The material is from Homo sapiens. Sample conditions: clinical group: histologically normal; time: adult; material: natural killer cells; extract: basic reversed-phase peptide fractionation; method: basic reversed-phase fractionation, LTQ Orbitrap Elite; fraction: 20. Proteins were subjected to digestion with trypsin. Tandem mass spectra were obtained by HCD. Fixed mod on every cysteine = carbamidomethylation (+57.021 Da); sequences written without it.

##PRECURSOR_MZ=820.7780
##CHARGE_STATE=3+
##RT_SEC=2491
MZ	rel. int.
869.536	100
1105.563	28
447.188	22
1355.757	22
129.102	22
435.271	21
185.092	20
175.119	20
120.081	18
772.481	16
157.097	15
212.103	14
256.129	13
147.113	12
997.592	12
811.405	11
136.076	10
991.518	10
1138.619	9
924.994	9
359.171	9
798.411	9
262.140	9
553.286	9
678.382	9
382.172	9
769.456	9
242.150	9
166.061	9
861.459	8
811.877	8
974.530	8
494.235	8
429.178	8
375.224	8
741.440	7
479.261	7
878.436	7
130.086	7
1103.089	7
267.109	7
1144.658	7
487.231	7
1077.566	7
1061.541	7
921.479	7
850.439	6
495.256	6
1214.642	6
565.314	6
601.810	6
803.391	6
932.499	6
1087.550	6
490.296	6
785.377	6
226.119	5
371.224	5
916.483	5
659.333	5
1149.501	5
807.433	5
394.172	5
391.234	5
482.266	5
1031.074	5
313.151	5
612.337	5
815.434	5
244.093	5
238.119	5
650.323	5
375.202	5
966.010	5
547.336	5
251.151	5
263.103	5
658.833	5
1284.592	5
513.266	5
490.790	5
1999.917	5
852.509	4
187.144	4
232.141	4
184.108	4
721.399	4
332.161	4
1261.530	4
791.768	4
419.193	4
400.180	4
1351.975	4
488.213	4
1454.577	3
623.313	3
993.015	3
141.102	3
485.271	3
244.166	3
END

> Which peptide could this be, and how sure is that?
SPAGSIVHELNPNFQPPKRPFK (high)

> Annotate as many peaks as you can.
y7 at 869.536, b11 at 1105.563, y11 at 1355.757, y1-H2O at 129.102, y7 2+ at 435.271, b2 at 185.092, F immonium at 120.081, y6 at 772.481, a2 at 157.097, internal NP at 212.103, b3 at 256.129, y1 at 147.113, y8 at 997.592, b10 at 991.518, y20 2+ at 1138.619, y15 2+ at 924.994, internal PNF at 359.171, b11 2+ at 553.286, y11 2+ at 678.382, b5-H2O at 382.172, y16 2+ at 974.530, internal HELN at 494.235, internal IVHE at 479.261, b9 at 878.436, y1-NH3 at 130.086, y19 2+ at 1103.089, internal HE at 267.109, y9 at 1144.658, internal PNFQ at 487.231, a11 at 1077.566, a9 at 850.439, b6-H2O at 495.256, b12 2+ at 601.810, b11-H2O at 1087.550, internal QP at 226.119, y15-NH3 2+ at 916.483, b13 2+ iso1 at 659.333, y3 at 391.234, y17 2+ at 1031.074, b4 at 313.151, b7 at 612.337, b3-H2O at 238.119, b13-NH3 2+ at 650.323, b8 2+ at 375.202, y16-NH3 2+ at 966.010, y4 at 547.336, b13 2+ at 658.833, b6 at 513.266, y8-NH3 2+ at 490.790, y7-NH3 at 852.509, internal NP-CO at 184.108, y21 3+ at 791.768, b5 at 400.180, a6 at 485.271